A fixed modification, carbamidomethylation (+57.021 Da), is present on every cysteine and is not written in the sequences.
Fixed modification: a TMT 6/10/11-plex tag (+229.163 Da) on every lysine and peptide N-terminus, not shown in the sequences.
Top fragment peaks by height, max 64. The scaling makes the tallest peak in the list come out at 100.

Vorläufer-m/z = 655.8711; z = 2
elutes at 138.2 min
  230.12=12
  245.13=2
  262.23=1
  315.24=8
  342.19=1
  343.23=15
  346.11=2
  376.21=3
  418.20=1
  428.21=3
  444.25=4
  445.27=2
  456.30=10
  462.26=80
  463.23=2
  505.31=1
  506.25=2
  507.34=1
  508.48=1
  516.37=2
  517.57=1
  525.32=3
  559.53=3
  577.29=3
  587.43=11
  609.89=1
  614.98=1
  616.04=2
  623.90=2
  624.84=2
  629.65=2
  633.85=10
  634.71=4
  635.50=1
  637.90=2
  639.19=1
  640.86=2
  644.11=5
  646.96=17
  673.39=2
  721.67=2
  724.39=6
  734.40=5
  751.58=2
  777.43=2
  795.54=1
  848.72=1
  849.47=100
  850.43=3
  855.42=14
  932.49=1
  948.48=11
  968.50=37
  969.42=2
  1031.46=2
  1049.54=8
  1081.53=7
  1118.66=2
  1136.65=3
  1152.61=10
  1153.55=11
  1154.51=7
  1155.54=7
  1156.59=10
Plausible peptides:
- IIMFDVTSR (prob. 0.99)
Modified residues: only the fixed ones
Elemental formula: C56[13C]4H100N13[15N]O16S
Monoisotopic mass: 1309.7267 Da
Precursor mass error: +0.7 ppm
Bond coverage: 8 of 8
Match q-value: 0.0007
From protein: GTP-binding nuclear protein Ran (RAN, P62826)
Measured neutral mass: 1309.728 Da
Termini: one end was not made by the enzyme
Fragment matches: 849.47 = b5; 462.26 = y4; 968.50 = y8; 646.96 = precursor-H2O 2+; 343.23 = b1; 855.42 = y7; 948.48 = b6; 587.43 = b3; 456.30 = b2; 1049.54 = b7; 315.24 = a1; 724.39 = y6; 734.40 = b4; 444.25 = y4-H2O; 577.29 = y5; 1136.65 = b8; 850.43 = b5 isotope; 346.11 = y3-NH3; 969.42 = y8 isotope; 1118.66 = b8-H2O; 463.23 = y4 isotope

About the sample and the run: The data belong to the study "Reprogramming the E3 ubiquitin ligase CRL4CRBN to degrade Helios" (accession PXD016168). Species of origin: Homo sapiens. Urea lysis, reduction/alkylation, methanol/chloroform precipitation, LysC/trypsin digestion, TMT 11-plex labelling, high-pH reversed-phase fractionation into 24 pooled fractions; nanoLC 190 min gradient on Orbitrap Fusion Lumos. Experimental condition: run type: fraction series; strain: Jurkat; material: cells; health: T-cell acute lymphoblastic leukemia cell line; time: 4 hours; tmt channels: vehicle (DMSO) x3, ALV1 1 µM, ALV2 1 µM; fraction: 5. Digestion: trypsin. Instrument = Orbitrap Fusion Lumos; fragmentation = CID. Fragment masses are of low resolution, good to about 0.5 m/z.